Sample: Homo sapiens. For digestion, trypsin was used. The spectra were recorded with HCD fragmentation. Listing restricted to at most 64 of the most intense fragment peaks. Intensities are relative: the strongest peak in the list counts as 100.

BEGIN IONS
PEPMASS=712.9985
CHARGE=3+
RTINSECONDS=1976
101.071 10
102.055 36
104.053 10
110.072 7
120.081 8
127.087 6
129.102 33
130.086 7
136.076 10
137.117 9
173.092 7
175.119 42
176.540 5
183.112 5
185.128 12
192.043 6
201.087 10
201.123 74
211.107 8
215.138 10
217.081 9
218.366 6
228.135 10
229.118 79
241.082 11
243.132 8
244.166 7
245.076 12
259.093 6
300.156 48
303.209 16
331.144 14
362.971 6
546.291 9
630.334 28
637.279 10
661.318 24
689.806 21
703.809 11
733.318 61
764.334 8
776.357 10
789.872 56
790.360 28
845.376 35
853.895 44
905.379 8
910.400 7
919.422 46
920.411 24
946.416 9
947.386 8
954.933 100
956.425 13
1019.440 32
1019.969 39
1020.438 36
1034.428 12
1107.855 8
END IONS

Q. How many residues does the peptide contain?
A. It has 18 residues.

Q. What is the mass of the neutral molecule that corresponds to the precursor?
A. From (m/z − 1.00728) × 3 we get 2135.974 Da.

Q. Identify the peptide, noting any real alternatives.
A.
- VQ(deam)AMQISSEKEEDDNEKR - 99%

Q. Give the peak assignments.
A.
immonium Q 101.071
immonium E 102.055
immonium M 104.053
internal-Q(deam)A-CO 173.092
y1 175.119
internal-Q(deam)A 201.087
a2 201.123
b2-H2O 211.107
internal-SE 217.081
b2 229.118
internal-EE-H2O 241.082
internal-ED 245.076
internal-EE 259.093
b3 300.156
y2 303.209
internal-AMQ 331.144
y4 546.291
y10-H2O 2+ 637.279
y5 661.318
y11 2+ 689.806
y12 2+ 733.318
y6 776.357
y13 2+ 789.872
y14-NH3 2+ 845.376
y14 2+ 853.895
y7 905.379
y15-H2O 2+ 910.400
y15 2+ 919.422
y16-NH3 2+ 946.416
y16 2+ 954.933
y17 2+ 1019.440
y8 1034.428

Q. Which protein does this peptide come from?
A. Protein CDV3 homolog (CDV3, Q9UKY7), residues 100 to 117.

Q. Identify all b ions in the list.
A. b2 and b3.

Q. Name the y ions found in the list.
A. y1, y2, y4, y5, y6, y7, y8, y11, y12, y13, y14, y15, y16 and y17.

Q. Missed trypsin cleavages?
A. missed=2; after K10 and K17.